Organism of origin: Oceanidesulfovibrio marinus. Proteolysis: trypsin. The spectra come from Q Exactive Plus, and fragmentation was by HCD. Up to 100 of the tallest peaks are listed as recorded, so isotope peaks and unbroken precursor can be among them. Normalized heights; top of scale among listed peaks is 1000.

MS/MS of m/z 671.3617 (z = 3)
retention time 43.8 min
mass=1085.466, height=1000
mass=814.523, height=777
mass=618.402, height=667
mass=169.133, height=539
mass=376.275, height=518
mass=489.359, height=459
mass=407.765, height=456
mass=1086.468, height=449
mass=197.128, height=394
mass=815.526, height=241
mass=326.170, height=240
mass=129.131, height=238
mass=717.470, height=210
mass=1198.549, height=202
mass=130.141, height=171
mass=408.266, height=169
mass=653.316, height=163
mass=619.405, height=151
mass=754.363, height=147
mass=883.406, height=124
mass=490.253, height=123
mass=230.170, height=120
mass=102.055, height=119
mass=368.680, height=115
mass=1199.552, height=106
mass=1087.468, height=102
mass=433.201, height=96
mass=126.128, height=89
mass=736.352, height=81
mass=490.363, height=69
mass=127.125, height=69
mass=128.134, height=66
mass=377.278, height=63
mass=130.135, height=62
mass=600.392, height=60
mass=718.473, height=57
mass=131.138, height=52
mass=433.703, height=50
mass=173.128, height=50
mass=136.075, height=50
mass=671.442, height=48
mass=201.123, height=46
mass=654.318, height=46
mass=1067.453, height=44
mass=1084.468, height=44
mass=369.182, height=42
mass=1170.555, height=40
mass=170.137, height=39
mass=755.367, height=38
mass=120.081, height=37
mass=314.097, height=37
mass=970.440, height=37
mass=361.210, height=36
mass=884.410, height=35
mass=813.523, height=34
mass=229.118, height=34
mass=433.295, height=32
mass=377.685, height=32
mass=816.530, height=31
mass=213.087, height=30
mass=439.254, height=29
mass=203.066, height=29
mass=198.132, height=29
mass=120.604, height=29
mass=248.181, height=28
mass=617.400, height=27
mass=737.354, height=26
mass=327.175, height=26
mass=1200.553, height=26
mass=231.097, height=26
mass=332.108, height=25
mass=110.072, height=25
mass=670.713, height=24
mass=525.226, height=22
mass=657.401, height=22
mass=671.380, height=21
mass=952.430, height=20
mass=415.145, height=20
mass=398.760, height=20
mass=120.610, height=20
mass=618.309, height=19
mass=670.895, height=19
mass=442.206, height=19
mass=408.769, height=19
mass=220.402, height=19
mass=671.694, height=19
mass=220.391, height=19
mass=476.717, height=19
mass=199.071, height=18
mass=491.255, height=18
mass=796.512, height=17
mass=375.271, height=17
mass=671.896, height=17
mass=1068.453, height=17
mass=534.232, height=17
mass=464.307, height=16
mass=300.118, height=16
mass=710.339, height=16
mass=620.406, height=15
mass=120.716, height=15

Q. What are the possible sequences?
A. (tmt)-MEYTESDIPVEIK(tmt)
Match confidence: high, 99%

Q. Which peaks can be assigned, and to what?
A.
* 376.28 = y1
* 489.36 = y2
* 618.40 = y3
* 717.47 = y4
* 814.52 = y5
* 407.77 = y5^2
* 464.31 = y6^2
* 361.21 = b1
* 490.25 = b2
* 653.32 = b3
* 754.36 = b4
* 883.41 = b5
* 970.44 = b6
* 1085.47 = b7
* 1198.55 = b8
* 600.39 = y3-H2O
* 796.51 = y5-H2O
* 398.76 = y5-H2O^2
* 736.35 = b4-H2O
* 952.43 = b6-H2O
* 1067.45 = b7-H2O
* 1170.56 = a8
* 169.13 = int(PV-CO)
* 197.13 = int(PV)
* 201.12 = int(DI-CO)
* 203.07 = int(SD)
* 213.09 = int(TE-H2O)
* 229.12 = int(DI)
* 231.10 = int(TE)
* 314.10 = int(ESD-H2O)
* 326.17 = int(DIP)
* 332.11 = int(ESD)
* 439.25 = int(IPVE)
* 102.06 = immonium E
* 136.08 = immonium Y
* 230.17 = tag ion
* 126.13 = reporter ion
* 127.13 = reporter ion
* 128.13 = reporter ion
* 129.13 = reporter ion
* 130.14 = reporter ion
* 130.14 = reporter ion
* 131.14 = reporter ion
* 170.14 = int(PV-CO) iso1
* 198.13 = int(PV) iso1
* 327.18 = int(DIP) iso1
* 377.28 = y1 iso1
* 408.27 = y5^2 iso1
* 408.77 = y5^2 iso2
* 490.36 = y2 iso1
* 491.26 = b2 iso1
* 619.41 = y3 iso1
* 620.41 = y3 iso2
* 654.32 = b3 iso1
* 718.47 = y4 iso1
* 737.35 = b4-H2O iso1
* 755.37 = b4 iso1
* 815.53 = y5 iso1
* 816.53 = y5 iso2
* 884.41 = b5 iso1
* 1068.45 = b7-H2O iso1
* 1086.47 = b7 iso1
* 1087.47 = b7 iso2
* 1199.55 = b8 iso1
* 1200.55 = b8 iso2

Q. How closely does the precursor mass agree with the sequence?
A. The theoretical value, m/z 671.3603, yields a relative error of +2.2 ppm.

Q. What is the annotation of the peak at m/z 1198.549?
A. You are looking at b8 at m/z 1198.549, which corresponds to the first 8 residues (MEYTESDI), charge 1+.

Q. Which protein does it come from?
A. Uncharacterized protein (DQK91_11690, A0A6P1ZI58), residues 17 to 29.